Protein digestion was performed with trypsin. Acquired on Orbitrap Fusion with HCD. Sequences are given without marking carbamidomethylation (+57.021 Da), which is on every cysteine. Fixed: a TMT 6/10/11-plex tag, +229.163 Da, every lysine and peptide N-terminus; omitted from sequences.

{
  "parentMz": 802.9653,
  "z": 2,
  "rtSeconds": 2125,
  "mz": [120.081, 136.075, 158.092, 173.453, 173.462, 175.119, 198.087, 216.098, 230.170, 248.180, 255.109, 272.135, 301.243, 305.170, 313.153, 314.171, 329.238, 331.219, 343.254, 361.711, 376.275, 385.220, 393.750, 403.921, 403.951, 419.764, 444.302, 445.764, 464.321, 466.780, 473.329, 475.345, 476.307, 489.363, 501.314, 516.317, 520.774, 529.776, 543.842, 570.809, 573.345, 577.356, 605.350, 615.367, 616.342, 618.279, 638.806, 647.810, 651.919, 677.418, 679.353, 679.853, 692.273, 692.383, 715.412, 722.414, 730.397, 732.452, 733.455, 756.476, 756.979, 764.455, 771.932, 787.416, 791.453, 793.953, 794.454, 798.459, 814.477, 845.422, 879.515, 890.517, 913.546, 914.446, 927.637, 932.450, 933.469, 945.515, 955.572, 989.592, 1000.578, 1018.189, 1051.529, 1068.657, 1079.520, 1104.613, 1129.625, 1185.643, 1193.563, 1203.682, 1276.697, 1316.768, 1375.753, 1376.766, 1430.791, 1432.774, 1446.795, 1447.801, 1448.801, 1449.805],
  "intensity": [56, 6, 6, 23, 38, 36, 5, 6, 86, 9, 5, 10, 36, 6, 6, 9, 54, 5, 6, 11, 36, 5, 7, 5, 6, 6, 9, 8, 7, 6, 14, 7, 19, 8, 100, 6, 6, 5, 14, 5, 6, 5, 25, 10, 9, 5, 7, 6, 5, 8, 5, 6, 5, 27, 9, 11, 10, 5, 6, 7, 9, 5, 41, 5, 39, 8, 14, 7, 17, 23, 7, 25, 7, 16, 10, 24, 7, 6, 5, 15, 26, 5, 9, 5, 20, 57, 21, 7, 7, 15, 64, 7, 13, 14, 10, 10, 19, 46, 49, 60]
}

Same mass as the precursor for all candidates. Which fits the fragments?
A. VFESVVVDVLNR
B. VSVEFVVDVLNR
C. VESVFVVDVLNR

Candidate A. The counts of b and y ions that match are 19 for A, 14 for B and 14 for C.

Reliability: 99%
Identified fragments:
501.314,y4
230.170,intact tag
1276.697,y11
1104.613,b8
120.081,immonium F
329.238,b1
791.453,b5
175.119,y1
301.243,a1
692.383,b4
1000.578,y9
605.350,b3
890.517,b6
1129.625,y10
476.307,b2
814.477,y7
989.592,b7
1203.682,b9
794.454,precursor-17(2+)
272.135,y2-17
314.171,int(VVD)
616.342,y5
715.412,y6
793.953,precursor-18(2+)
1316.768,b10
913.546,y8
158.092,y1-17
577.356,a3
385.220,y3-17